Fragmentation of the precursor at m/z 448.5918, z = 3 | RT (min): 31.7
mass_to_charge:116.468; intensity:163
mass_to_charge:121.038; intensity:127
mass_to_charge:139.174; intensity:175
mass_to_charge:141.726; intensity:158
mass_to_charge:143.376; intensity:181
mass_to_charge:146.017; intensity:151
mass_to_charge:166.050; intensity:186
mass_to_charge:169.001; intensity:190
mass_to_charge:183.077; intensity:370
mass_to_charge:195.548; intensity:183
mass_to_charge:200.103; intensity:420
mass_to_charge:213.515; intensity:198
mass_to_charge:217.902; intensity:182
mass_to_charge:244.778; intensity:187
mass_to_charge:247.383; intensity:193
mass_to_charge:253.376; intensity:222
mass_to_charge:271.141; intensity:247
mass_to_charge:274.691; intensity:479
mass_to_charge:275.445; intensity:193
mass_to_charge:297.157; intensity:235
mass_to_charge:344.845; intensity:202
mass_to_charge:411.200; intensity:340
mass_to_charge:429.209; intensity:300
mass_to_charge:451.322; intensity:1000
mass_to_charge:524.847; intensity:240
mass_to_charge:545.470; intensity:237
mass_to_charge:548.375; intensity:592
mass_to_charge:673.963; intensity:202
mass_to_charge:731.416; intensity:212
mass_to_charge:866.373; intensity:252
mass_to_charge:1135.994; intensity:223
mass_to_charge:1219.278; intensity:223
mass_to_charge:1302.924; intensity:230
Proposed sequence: AQASAPAQAPK(+304.21)
Reliability: 0.99
Alternative assignments: nothing close
Mods: a TMTpro tag on K11
Molecular formula: C52[13C]7H99N15[15N]2O18
Calculated mass: 1342.7530 Da
Precursor error: +0.5 ppm
Explained intensity: 46%
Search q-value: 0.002
Species: Mus musculus
Residues the ladder does not order: A1-Q2, S4-A5, P6-A9
Interpreted peaks:
| m/z | ion |
|---|---|
| 451.32 | y1 |
| 548.38 | y2 |
| 274.69 | y2^2 |
| 200.10 | b2 |
| 271.14 | b3 |
| 429.21 | b5 |
| 183.08 | b2-NH3 |
| 411.20 | b5-H2O |
| 297.16 | PAQ internal |

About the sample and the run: Organism of origin: Mus musculus. The proteins underwent trypsin digestion. Measured on Orbitrap Fusion.